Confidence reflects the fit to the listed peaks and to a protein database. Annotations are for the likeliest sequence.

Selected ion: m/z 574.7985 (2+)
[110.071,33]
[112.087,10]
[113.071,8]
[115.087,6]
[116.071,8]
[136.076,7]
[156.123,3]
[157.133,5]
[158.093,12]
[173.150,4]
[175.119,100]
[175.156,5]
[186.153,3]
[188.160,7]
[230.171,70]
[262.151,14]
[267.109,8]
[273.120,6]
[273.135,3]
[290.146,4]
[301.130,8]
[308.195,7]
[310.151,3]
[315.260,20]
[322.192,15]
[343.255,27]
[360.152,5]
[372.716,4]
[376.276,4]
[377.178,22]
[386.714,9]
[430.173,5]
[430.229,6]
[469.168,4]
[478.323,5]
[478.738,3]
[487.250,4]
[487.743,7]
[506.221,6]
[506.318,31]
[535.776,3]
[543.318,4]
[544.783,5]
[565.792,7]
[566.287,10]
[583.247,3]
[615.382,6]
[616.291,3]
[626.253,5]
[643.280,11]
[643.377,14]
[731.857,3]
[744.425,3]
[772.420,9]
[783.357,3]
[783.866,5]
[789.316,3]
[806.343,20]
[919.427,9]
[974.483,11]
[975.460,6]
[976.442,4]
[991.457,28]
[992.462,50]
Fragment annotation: y1 +R (175.119), y2 +D (290.146), y3 +S (377.178), y4 +E (506.221), y5 +H (643.280), y6 +Y (806.343), b1 +[TMT6plex]-L (343.255), b2 +Y (506.318), b3 +H (643.377), b4 +E (772.420), b4 2+ (386.714), b5 2+ +S (430.229), b6 +D (974.483), b6 2+ (487.743), y1-NH3 (158.093), y2-NH3 (273.120), y3-NH3 (360.152), y5-NH3 (626.253), y6-NH3 (789.316), b6-H2O 2+ (478.738), a1 (315.260), a2 (478.323), a3 (615.382), a4 (744.425), precursor-H2O 2+ (565.792), precursor-NH3 2+ (566.287), int HE (267.109), int YH-CO (273.135), int YH (301.130), int YHE (430.173), int HESD (469.168), H immonium (110.071), R-NH3 immonium (112.087), Y immonium (136.076), tag ion (230.171)
Top candidate: [TMT6plex]-LYHESDR
Confidence: 99%
PTMs: a TMT 6/10/11-plex tag on the N-terminus
Chemical formula: C47[13C]4H78N13[15N]O16
Theoretical neutral mass: 1147.5825 Da
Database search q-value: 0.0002
Stretches of unproven order: none

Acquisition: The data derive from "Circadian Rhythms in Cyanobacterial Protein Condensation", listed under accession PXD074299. The analysed material came from Synechococcus elongatus PCC 7942 = FACHB-805. Recorded for this sample: strain: PCC 7942; time: dawn; extract: soluble supernatant fraction. Cleaved with trypsin. MS/MS on Orbitrap Fusion Lumos, fragmentation by HCD.